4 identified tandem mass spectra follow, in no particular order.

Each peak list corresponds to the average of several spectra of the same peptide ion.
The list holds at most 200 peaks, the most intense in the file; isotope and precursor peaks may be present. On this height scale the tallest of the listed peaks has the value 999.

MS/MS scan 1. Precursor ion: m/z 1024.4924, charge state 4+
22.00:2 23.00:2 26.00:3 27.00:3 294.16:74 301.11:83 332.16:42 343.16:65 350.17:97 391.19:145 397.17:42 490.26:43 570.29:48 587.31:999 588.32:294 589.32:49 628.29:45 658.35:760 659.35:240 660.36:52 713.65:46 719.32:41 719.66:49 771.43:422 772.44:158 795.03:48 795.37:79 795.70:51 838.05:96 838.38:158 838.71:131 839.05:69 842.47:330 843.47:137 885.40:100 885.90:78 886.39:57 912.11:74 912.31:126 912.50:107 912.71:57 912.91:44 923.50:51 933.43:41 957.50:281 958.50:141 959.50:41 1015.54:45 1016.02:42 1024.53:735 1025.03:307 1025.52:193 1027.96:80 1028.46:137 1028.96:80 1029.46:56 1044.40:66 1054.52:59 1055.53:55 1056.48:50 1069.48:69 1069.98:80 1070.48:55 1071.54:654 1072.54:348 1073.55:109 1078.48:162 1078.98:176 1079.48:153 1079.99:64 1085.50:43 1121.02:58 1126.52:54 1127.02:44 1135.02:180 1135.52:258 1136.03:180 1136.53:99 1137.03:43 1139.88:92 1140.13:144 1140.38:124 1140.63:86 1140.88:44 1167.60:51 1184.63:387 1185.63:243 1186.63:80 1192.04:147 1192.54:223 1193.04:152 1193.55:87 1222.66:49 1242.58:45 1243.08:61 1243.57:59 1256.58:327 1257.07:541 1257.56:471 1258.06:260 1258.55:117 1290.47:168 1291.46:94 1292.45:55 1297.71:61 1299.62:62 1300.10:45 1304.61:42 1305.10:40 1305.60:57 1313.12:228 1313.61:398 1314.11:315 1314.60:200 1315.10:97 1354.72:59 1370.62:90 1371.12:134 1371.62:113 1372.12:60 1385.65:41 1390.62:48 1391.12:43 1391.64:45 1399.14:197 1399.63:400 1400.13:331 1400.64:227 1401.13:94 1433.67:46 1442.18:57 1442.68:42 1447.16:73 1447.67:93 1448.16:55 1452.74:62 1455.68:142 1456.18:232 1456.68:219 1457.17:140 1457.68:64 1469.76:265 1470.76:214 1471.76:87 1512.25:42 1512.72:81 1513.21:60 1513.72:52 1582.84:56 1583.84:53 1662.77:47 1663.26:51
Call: IC(+57.02)AC(+57.02)C(+57.02)ELHMDIRPLPGMTLN(+0.98)ELN(+0.98)GLLNDALAPVSER
Match confidence: almost certain
Matched intensity: 57%
Protein's organism: Escherichia coli
Assignments: y3 391.19, y4 490.26, y5 587.31, y5++ 294.16, y6 658.35, y7 771.43, y8 842.47, y9 957.50, y10 1071.54, y11 1184.63, y12 1297.71, y13 1354.72, y14 1469.76, y15 1582.84, b8 1044.40, b10 1290.47, b14++ 885.40, b17++ 1027.96, b18++ 1078.48, b18+++ 719.32, b19++ 1135.02, b24++ 1399.63, b26++ 1512.72, b29++ 1662.77, y5-NH3 570.29, y10-NH3 1054.52, y11-NH3 1167.60, y14-NH3 1452.74, b18-H2O++ 1069.48, b19-NH3++ 1126.52, b22-H2O++ 1304.61, b24-H2O++ 1390.62, b25-H2O++ 1447.16, internal NDA 301.11, internal LND 343.16, y5 isotope 588.32, y5 2nd isotope 589.32, y6 isotope 659.35, y6 2nd isotope 660.36, b18+++ isotope 719.66, y7 isotope 772.44, y8 isotope 843.47, b14++ isotope 885.90, b14++ 2nd isotope 886.39, y9 isotope 958.50, y9 2nd isotope 959.50, b17++ isotope 1028.46, b17++ 2nd isotope 1028.96, b17++ 3rd isotope 1029.46, y10-NH3 isotope 1055.53, b18-H2O++ isotope 1069.98, b18-H2O++ 2nd isotope 1070.48, y10 isotope 1072.54, y10 2nd isotope 1073.55, b18++ isotope 1078.98, b18++ 2nd isotope 1079.48, b18++ 3rd isotope 1079.99, b19-NH3++ isotope 1127.02, b19++ isotope 1135.52, b19++ 2nd isotope 1136.03, b19++ 3rd isotope 1136.53, y11 isotope 1185.63, y11 2nd isotope 1186.63, b10 isotope 1291.46, b10 2nd isotope 1292.45, b22-H2O++ isotope 1305.10, b22-H2O++ 2nd isotope 1305.60, b24-H2O++ isotope 1391.12, b24-H2O++ 2nd isotope 1391.64, b24++ isotope 1400.13, b24++ 2nd isotope 1400.64, b24++ 3rd isotope 1401.13, b25-H2O++ isotope 1447.67, b25-H2O++ 2nd isotope 1448.16, y14 isotope 1470.76, y14 2nd isotope 1471.76, b26++ isotope 1513.21, b26++ 2nd isotope 1513.72, y15 isotope 1583.84, b29++ isotope 1663.26

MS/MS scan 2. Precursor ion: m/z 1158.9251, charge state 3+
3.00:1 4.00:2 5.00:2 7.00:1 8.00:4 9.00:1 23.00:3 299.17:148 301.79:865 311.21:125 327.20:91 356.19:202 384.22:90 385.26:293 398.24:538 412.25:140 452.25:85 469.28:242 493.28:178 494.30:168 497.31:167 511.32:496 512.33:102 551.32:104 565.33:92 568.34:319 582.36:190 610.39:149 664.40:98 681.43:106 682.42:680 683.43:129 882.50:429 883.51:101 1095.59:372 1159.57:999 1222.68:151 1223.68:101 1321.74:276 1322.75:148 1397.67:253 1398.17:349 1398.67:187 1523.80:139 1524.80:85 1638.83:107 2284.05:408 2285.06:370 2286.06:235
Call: ILVNAVAPGAIATPMNGMDDSDVKPDAEPSIPLR
Match confidence: highly likely
Matched intensity: 65%
Protein's organism: Escherichia coli
Assignments: y3 385.26, y6 682.42, y8 882.50, y11 1222.68, y12 1321.74, y14 1523.80, y15 1638.83, y21 2284.05, y27++ 1397.67, b5 511.32, b6 610.39, b7 681.43, y5-NH3 568.34, b5-NH3 494.30, b7-NH3 664.40, internal LVN 327.20, internal NAVA 356.19, internal VNAV 384.22, internal LVNA 398.24, b5 isotope 512.33, y6 isotope 683.43, y8 isotope 883.51, y11 isotope 1223.68, y12 isotope 1322.75, y27++ isotope 1398.17, y27++ 2nd isotope 1398.67, y14 isotope 1524.80, y21 isotope 2285.06, y21 2nd isotope 2286.06

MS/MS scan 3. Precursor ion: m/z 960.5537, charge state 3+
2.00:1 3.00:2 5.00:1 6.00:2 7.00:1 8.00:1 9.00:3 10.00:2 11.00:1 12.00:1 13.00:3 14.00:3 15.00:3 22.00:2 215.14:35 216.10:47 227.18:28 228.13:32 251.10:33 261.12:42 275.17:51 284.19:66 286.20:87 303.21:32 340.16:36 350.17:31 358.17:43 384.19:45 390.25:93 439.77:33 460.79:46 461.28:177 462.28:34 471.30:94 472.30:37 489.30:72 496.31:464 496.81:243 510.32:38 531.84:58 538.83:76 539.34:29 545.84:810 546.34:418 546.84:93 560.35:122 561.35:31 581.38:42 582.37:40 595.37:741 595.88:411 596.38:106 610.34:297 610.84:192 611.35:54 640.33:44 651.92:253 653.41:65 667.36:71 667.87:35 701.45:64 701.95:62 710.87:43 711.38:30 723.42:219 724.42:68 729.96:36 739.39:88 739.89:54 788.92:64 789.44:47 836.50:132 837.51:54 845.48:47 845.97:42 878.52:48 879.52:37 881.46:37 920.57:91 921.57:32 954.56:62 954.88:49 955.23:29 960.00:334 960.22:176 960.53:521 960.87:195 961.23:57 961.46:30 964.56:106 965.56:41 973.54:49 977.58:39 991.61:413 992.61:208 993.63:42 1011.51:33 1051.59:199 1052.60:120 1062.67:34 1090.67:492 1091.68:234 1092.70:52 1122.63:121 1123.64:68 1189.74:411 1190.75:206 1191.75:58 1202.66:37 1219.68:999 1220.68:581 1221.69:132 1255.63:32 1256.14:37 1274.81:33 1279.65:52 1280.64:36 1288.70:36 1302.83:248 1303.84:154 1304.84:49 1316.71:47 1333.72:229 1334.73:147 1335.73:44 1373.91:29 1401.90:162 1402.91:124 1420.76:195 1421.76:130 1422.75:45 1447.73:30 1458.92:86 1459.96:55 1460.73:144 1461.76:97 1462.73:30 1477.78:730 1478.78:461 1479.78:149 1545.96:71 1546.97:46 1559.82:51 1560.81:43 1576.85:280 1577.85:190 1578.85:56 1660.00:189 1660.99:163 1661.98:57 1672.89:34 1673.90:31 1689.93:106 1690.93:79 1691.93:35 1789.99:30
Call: IAAGLRAPGLAVVLVGSN(+0.98)PASQIYVASKR
Match confidence: almost certain
Matched intensity: 62%
Protein's organism: Escherichia coli
Assignments: y2 303.21, y3 390.25, y4 461.28, y5 560.35, y6 723.42, y7 836.50, y8 964.56, y9 1051.59, y10 1122.63, y11 1219.68, y11++ 610.34, y16++ 845.97, y17 1789.99, b7 653.41, b10 920.57, b10++ 460.79, b11 991.61, b11++ 496.31, b12 1090.67, b12++ 545.84, b13 1189.74, b13++ 595.37, b14 1302.83, b14++ 651.92, b15 1401.90, b15++ 701.45, b16 1458.92, b16++ 729.96, b17 1545.96, y11-NH3 1202.66, y15-H2O 1559.82, y16-H2O 1672.89, a12 1062.67, a15 1373.91, precursor-H2O+++ 954.56, precursor-NH3+++ 954.88, internal SQ 216.10, internal PASQ 384.19, y4 isotope 462.28, b11++ isotope 496.81, b12++ isotope 546.34, b12++ 2nd isotope 546.84, y5 isotope 561.35, b13++ isotope 595.88, b13++ 2nd isotope 596.38, y11++ isotope 610.84, y11++ 2nd isotope 611.35, b15++ isotope 701.95, y6 isotope 724.42, y7 isotope 837.51, b10 isotope 921.57, precursor-NH3+++ isotope 955.23, y8 isotope 965.56, b11 isotope 992.61, b11 2nd isotope 993.63, y9 isotope 1052.60, b12 isotope 1091.68, y10 isotope 1123.64, b13 isotope 1190.75, b13 2nd isotope 1191.75, y11 isotope 1220.68, y11 2nd isotope 1221.69, b14 isotope 1303.84, b14 2nd isotope 1304.84, b15 isotope 1402.91, b17 isotope 1546.97, y15-H2O isotope 1560.81, y16-H2O isotope 1673.90

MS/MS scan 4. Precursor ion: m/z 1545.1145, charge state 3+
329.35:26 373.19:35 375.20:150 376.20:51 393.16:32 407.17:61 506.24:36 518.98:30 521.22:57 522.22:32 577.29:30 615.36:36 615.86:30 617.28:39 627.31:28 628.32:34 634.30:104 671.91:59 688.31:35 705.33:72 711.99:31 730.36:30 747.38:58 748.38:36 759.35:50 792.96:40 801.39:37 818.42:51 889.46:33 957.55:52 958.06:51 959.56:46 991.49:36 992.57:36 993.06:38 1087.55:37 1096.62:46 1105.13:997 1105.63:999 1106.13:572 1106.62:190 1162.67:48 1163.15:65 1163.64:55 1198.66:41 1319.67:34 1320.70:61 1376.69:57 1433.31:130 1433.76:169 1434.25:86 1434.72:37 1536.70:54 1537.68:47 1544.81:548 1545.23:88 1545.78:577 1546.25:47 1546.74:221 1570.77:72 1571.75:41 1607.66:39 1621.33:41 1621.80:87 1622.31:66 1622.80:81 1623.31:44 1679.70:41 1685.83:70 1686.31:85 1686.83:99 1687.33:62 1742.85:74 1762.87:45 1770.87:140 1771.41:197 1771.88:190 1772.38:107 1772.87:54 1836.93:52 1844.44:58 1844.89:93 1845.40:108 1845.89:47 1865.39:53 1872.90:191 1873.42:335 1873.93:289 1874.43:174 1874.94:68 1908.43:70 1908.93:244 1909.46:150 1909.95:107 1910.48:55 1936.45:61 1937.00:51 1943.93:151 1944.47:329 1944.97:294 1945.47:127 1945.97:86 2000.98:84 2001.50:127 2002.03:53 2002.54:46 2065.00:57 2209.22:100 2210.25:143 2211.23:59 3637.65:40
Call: INFMQIAAGFGLETC(+57.02)DLNNEADPQASLQEIINRPGPALIHVR
Match confidence: almost certain
Matched intensity: 56%
Protein's organism: Escherichia coli
Assignments: y9 959.56, y11++ 615.36, y12++ 671.91, y14++ 792.96, y18++ 992.57, y20 2209.22, y20++ 1105.13, y21++ 1162.67, y24++ 1319.67, y25++ 1376.69, y26++ 1433.31, y28++ 1570.77, y29++ 1621.33, y30++ 1685.83, y32++ 1770.87, y33++ 1844.44, y34++ 1872.90, y35++ 1908.43, y36++ 1943.93, b3 375.20, b4 506.24, b5 634.30, b6 747.38, b7 818.42, b8 889.46, y20-NH3++ 1096.62, b5-NH3 617.28, b6-NH3 730.36, b7-NH3 801.39, internal MQI 373.19, internal NFM 393.16, internal FMQ 407.17, internal NFMQ 521.22, b3 isotope 376.20, internal NFMQ isotope 522.22, y11++ isotope 615.86, b6 isotope 748.38, y18++ isotope 993.06, y20++ isotope 1105.63, y20++ 2nd isotope 1106.13, y20++ 3rd isotope 1106.62, y21++ isotope 1163.15, y21++ 2nd isotope 1163.64, y30++ isotope 1686.31, y30++ 2nd isotope 1686.83, y30++ 3rd isotope 1687.33, y34++ isotope 1873.42, y34++ 2nd isotope 1873.93, y34++ 3rd isotope 1874.43, y35++ isotope 1908.93, y35++ 2nd isotope 1909.46, y35++ 3rd isotope 1909.95, y20 isotope 2210.25, y20 2nd isotope 2211.23

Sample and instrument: Biological source: Escherichia coli. Which fragmentation method? HCD.